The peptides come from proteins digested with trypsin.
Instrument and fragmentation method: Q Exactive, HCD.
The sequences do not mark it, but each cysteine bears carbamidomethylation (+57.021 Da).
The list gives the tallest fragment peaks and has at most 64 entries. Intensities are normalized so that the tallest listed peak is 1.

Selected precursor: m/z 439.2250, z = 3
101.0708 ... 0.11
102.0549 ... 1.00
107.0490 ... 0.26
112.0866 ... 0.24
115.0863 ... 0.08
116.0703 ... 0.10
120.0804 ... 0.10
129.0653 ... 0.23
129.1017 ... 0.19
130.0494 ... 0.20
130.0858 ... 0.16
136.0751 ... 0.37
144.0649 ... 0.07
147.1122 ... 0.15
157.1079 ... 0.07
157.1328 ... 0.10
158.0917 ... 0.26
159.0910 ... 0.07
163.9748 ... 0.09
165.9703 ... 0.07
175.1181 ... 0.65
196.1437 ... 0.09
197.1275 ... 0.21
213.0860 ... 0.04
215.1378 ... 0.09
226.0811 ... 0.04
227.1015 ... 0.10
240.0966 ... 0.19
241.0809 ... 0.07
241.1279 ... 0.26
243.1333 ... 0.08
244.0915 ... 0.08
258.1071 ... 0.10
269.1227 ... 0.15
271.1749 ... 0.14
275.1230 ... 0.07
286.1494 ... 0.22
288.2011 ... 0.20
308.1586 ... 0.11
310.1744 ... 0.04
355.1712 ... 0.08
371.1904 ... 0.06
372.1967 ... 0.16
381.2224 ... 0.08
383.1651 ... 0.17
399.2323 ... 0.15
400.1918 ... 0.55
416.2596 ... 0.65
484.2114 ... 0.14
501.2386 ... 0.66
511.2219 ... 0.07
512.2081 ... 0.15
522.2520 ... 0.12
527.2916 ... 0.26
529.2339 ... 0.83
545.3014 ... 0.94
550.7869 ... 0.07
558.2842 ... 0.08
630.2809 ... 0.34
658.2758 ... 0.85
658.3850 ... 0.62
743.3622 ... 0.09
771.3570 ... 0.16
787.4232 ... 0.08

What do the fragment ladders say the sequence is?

The precursor, m/z 439.2250 with charge state 3+, has neutral mass 1314.653 Da.

For the y series, read from the C-terminus and start from water plus a proton (19.018):
y1 175.1181: +156.1003 = R
y2 288.2011: +113.0830 = L/I
y3 416.2596: +128.0585 = Q
y4 545.3014: +129.0418 = E
y5 658.3850: +113.0836 = L/I
y6 787.4232: +129.0382 = E
Last y -> MH+ (whole peptide): 528.24 = a gap, not read here

b series read N-terminus first; origin at a proton (1.007):
b2 286.1494: +285.1421 = tentatively E + R, or V + W, order unknown
b3 400.1918: +114.0424 = N
b4 529.2339: +129.0421 = E
b5 658.2758: +129.0419 = E
b6 771.3570: +113.0812 = L/I

Result: (285.1421 Da)NEELEQLR, incomplete where a mass is shown. Any L could be I.

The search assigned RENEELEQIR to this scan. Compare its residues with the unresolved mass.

RE weighs 285.144, for the gap of 285.1421.
Its calculated mass is 1314.653 Da, and the precursor gives 1314.653.

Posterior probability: 99%
Annotation:
101.0708	immonium Q
102.0549	immonium E
112.0866	immonium R-NH3
157.1079	y1-H2O
158.0917	y1-NH3
175.1181	y1
215.1378	EL-CO internal
226.0811	EN-H2O internal
240.0966	EQ-H2O internal
243.1333	EL internal
244.0915	EN internal
258.1071	EQ internal
269.1227	b2-NH3
271.1749	y2-NH3
286.1494	b2
288.2011	y2
371.1904	LEQ internal
372.1967	a3
383.1651	b3-NH3
399.2323	y3-NH3
400.1918	b3
416.2596	y3
501.2386	a4
511.2219	b4-H2O
512.2081	b4-NH3
527.2916	y4-H2O
529.2339	b4
545.3014	y4
630.2809	a5
658.2758	b5
658.3850	y5
743.3622	a6
771.3570	b6
787.4232	y6